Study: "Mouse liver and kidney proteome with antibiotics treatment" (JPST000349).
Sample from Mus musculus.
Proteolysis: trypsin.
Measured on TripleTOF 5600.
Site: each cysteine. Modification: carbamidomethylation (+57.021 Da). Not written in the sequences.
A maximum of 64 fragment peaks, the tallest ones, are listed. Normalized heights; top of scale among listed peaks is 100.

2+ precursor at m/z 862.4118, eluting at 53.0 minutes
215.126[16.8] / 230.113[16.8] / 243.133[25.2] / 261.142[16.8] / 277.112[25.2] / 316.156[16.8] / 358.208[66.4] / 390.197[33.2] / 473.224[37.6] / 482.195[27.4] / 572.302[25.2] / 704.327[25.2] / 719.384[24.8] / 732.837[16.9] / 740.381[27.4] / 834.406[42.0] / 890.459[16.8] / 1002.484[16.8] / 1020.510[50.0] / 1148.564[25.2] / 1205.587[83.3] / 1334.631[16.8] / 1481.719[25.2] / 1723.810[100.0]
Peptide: IEFEGQSVDFVDPNK (firm, 99%)
Modified residues: none; Cleavages seen: 9 of 14; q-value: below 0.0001; Organism: Mus musculus; Precursor neutral mass: 1722.809 Da; Order taken from the database: I1-E2, S7-V8, V11-D12, P13-K15
Peaks accounted for:
y11: 1205.587
y3: 358.208
y9: 1020.510
y7: 834.406
b3: 390.197
b2: 243.133
y5: 572.302
b6: 704.327
y10: 1148.564
y13: 1481.719
y6: 719.384
y13-NH3++: 732.837
y9-H2O: 1002.484
y12: 1334.631